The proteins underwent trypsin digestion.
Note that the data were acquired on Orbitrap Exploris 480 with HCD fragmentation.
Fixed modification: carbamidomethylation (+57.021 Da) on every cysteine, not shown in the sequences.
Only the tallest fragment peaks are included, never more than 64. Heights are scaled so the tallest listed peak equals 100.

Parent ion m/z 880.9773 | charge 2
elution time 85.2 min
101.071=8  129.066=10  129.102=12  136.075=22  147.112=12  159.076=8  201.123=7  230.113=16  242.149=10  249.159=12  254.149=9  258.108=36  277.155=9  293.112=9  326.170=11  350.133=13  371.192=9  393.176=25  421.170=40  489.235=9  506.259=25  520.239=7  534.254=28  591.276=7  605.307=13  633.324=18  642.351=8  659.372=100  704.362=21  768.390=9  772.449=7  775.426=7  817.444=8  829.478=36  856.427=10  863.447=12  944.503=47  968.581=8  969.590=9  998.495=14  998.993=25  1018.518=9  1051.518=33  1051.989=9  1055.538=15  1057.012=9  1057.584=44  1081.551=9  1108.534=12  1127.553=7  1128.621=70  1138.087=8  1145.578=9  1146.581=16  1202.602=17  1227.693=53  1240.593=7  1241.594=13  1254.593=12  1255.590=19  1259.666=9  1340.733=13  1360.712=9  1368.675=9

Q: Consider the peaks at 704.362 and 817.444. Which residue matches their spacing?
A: They sit 113.082 apart, and that matches leucine or isoleucine (L/I) (residue mass 113.084).

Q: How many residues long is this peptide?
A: The peptide is 17 residues long.

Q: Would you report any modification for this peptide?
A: The answer is no.

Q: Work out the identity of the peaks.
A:
* 147.112 = y1 +K
* 659.372 = y6
* 772.449 = y7 +I
* 829.478 = y8 +G
* 944.503 = y9 +D
* 1057.584 = y10 +I
* 1128.621 = y11 +A
* 1227.693 = y12 +V
* 129.066 = b2 +AG
* 258.108 = b3 +E
* 421.170 = b4 +Y
* 534.254 = b5 +I
* 633.324 = b6 +V
* 704.362 = b7 +A
* 817.444 = b8 +I
* 129.102 = y1-H2O
* 642.351 = y6-NH3
* 101.071 = a2
* 230.113 = a3
* 393.176 = a4
* 506.259 = a5
* 201.123 = internal-TV
* 249.159 = internal-YI-CO
* 277.155 = internal-YI
* 293.112 = internal-EY
* 350.133 = internal-GEY
* 136.075 = immonium Y

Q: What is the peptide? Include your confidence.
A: AGEYIVAIDGIPTNTVK (confidence 99%)

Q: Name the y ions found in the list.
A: y1, y6, y7, y8, y9, y10, y11 and y12.

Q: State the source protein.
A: Tricorn protease homolog (BILFYP9_04460, A0A6N2X9N5, Bacteroides intestinalis), residues 805 to 821; it is shared, with other genes numbering 7.

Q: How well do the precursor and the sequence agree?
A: The calculated m/z is 880.9751, so the error is +2.5 ppm.

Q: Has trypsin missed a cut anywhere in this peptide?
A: Missed cleavages: none.